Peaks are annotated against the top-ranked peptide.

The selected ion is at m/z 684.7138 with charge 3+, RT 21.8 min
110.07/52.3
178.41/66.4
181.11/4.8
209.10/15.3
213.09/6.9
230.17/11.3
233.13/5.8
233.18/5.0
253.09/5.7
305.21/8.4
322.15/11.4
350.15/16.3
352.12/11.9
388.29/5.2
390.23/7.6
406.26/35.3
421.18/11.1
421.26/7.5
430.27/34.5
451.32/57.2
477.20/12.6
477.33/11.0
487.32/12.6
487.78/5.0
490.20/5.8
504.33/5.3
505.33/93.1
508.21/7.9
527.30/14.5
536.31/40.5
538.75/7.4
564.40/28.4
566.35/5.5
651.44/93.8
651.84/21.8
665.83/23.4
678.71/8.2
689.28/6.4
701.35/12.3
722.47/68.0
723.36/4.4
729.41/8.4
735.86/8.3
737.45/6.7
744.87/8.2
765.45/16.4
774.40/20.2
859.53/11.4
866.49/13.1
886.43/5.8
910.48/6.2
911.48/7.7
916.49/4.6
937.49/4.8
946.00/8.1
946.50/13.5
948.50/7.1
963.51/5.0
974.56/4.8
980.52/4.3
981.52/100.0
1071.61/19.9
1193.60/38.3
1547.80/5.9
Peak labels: 451.32 y1; 564.40 y2; 651.44 y3; 722.47 y4; 859.53 y5; 430.27 y5++; 974.56 y6; 487.78 y6++; 1071.61 y7; 536.31 y7++; 1547.80 y11; 774.40 y11++; 406.26 b1; 505.33 b2; 765.45 b4; 866.49 b5; 981.52 b6; 1193.60 b8; 665.83 b9++; 701.35 b10++; 744.87 b11++; 421.26 y5-H2O++; 527.30 y7-H2O++; 487.32 b2-H2O; 963.51 b6-H2O; 735.86 b11-H2O++; 477.33 a2; 737.45 a4; 678.71 parent-H2O+++; 181.11 int(HA-CO); 209.10 int(HA); 213.09 int(DP); 253.09 int(DH); 350.15 int(PDH); 421.18 int(PDHA); 477.20 int(PYTD); 508.21 int(PDHAS); 689.28 int(PYTDPD); 110.07 imm(H); 305.21 whole tag
Assignment: [TMTpro]-TVPYTDPDHASLK[TMTpro]
Chance of being right: 0.99
Close rivals: nothing close
Chemical formula: C80[13C]14H148N18[15N]4O28
Calculated monoisotopic mass: 2051.1185 Da
Explained intensity: 80%
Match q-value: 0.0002
From protein: Presequence protease, mitochondrial (PITRM1, Q5JRX3)
Protein positions: 872-884
Species: Homo sapiens
Measured neutral mass: 2051.120 Da

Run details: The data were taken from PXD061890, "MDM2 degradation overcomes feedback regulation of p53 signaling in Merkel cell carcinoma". The material is from Homo sapiens. The proteins had been digested by trypsin. How were the spectra acquired? On Orbitrap Fusion Lumos, using HCD.